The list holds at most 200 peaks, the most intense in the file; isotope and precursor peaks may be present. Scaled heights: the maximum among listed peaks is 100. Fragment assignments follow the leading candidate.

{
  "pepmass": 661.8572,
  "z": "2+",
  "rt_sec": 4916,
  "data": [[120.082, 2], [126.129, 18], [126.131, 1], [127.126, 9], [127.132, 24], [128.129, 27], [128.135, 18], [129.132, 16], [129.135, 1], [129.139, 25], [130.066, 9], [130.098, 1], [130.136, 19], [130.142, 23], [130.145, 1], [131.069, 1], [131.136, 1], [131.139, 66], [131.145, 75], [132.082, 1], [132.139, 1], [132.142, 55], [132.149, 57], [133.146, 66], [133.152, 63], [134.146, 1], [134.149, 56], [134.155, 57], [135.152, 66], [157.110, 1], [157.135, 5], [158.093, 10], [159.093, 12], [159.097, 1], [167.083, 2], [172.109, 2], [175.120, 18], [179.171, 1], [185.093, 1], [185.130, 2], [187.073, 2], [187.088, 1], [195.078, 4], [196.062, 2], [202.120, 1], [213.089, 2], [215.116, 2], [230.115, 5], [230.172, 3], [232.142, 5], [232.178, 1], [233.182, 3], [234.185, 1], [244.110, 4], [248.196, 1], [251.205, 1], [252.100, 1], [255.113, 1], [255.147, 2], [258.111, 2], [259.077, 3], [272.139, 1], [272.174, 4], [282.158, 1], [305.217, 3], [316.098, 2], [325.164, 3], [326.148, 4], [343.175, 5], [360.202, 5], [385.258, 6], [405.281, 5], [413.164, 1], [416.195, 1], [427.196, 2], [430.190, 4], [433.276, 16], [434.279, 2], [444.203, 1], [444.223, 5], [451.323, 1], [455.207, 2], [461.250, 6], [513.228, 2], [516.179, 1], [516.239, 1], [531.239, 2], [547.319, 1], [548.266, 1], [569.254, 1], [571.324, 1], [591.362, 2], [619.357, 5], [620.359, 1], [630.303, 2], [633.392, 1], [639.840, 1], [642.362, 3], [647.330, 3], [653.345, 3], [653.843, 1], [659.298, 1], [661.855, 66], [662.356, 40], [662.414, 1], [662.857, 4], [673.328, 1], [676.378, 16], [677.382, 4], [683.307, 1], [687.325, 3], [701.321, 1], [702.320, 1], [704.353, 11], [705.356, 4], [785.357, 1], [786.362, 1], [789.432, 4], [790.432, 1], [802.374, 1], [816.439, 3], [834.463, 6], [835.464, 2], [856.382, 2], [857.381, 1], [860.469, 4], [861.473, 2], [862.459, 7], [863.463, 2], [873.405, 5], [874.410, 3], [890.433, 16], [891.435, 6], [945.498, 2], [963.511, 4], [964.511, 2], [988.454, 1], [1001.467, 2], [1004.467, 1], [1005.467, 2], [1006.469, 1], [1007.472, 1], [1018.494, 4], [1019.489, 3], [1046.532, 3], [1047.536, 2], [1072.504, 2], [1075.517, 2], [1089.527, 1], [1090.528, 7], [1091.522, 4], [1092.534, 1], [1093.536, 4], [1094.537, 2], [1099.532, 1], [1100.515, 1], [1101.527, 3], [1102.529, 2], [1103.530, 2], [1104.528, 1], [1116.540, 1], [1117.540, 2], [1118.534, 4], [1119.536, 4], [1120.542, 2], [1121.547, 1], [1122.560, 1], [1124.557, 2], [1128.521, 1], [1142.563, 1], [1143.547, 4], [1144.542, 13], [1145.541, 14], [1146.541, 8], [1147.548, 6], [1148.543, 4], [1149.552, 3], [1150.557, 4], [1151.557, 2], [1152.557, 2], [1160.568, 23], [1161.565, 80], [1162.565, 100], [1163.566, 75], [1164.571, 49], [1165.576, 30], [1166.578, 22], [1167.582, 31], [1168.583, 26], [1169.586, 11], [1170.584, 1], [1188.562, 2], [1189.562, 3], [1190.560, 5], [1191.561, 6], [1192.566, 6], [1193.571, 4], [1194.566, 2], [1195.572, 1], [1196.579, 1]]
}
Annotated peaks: 175.120 -> y1; 232.142 -> y2; 360.202 -> y3; 461.250 -> y4; 647.330 -> y5; 704.353 -> y6; 890.433 -> y7; 433.276 -> b1; 619.357 -> b2; 676.378 -> b3; 862.459 -> b4; 963.511 -> b5; 157.110 -> y1-18; 158.093 -> y1-17; 215.116 -> y2-17; 343.175 -> y3-17; 444.223 -> y4-17; 630.303 -> y5-17; 687.325 -> y6-17; 873.405 -> y7-17; 945.498 -> b5-18; 405.281 -> a1; 591.362 -> a2; 834.463 -> a4; 653.345 -> prec-17^2; 661.855 -> prec^2; 416.195 -> WTQ internal; 430.190 -> WGW internal; 531.239 -> WGWT internal; 159.093 -> W immonium; 305.217 -> tag ion; 126.129 -> tag reporter; 126.131 -> tag reporter; 127.126 -> tag reporter; 127.132 -> tag reporter; 128.129 -> tag reporter; 128.135 -> tag reporter; 129.132 -> tag reporter; 129.135 -> tag reporter; 129.139 -> tag reporter; 130.136 -> tag reporter; 130.142 -> tag reporter; 130.145 -> tag reporter; 131.136 -> tag reporter; 131.139 -> tag reporter; 131.145 -> tag reporter; 132.139 -> tag reporter; 132.142 -> tag reporter; 132.149 -> tag reporter; 133.146 -> tag reporter; 133.152 -> tag reporter; 134.146 -> tag reporter; 134.149 -> tag reporter; 134.155 -> tag reporter; 135.152 -> tag reporter; 159.097 -> y1-17 M+1; 434.279 -> b1 M+1; 620.359 -> b2 M+1; 653.843 -> prec-17^2 M+1; 662.356 -> prec^2 M+1; 662.857 -> prec^2 M+2; 677.382 -> b3 M+1; 705.356 -> y6 M+1; 835.464 -> a4 M+1; 863.463 -> b4 M+1; 874.410 -> y7-17 M+1; 891.435 -> y7 M+1; 964.511 -> b5 M+1
Best match: (tmtpro)-QWGWTQGR
How sure: 99%
Not ruled out: none in contention
Calculated monoisotopic mass: 1321.6852 Da; Explained intensity: 59%; Protein match: Large ribosomal subunit protein uL22 (Rpl17, Q9CPR4); Species: Mus musculus

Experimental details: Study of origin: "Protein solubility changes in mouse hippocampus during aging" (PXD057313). The biological material was derived from Mus musculus. Hippocampal tissue fractions run on short gels, in-gel trypsin digestion, TMT18-plex labelling, pooled, basic pH RP fractionation, nano C18 90 min gradient LC-MS/MS on Orbitrap Exploris 480, data-dependent HCD. Sample conditions: run type: fraction series; material: hippocampus; fraction: 9. The peptides result from digestion with trypsin. Measured on Orbitrap Exploris 480 (HCD).